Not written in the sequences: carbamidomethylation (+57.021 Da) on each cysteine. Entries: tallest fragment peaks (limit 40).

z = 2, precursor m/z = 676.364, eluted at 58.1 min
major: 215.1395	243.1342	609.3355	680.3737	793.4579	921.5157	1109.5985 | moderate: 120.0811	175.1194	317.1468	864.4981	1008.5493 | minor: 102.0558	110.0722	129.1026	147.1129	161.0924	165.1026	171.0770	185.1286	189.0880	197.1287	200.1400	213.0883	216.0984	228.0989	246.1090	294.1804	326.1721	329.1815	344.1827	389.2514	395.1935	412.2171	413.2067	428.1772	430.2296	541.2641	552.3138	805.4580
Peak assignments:
- imm E, 102.0558
- int. TS-CO, 161.0924
- int. TS-H2O, 171.0770
- y1, 175.1194
- int. AI, 185.1286
- int. TS, 189.0880
- a2, 215.1395
- int. SGA, 216.0984
- int. TSG-H2O, 228.0989
- b2, 243.1342
- int. TSG, 246.1090
- int. TSGA, 317.1468
- b3-H2O, 326.1721
- int. SGAI, 329.1815
- b3, 344.1827
- y3, 389.2514
- b4-H2O, 413.2067
- b6-H2O, 541.2641
- y4, 552.3138
- y5, 609.3355
- y6, 680.3737
- y7, 793.4579
- y8, 864.4981
- y9, 921.5157
- y10, 1008.5493
- y11, 1109.5985
Candidates, best first:
- LETSGAIAGYTLR (0.99)
PTMs: none
Formula: C59H98N16O20
Calculated monoisotopic mass: 1350.7143 Da
Explained intensity: 88%
Backbone bonds with an ion: 10 of 12
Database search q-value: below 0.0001
Protein's organism: Paracoccus denitrificans
Measured neutral mass: 1350.713 Da
Stretches of unproven order: L1-E2, T11-L12

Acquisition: Material from Paracoccus denitrificans PD1222 was analysed. Recorded for this sample: strain: PD1222; material: cells; time: mid-exponential phase; extract: SDS lysate, tryptic peptides (SP3). Digested with trypsin. Mass spectrometer used: Q Exactive.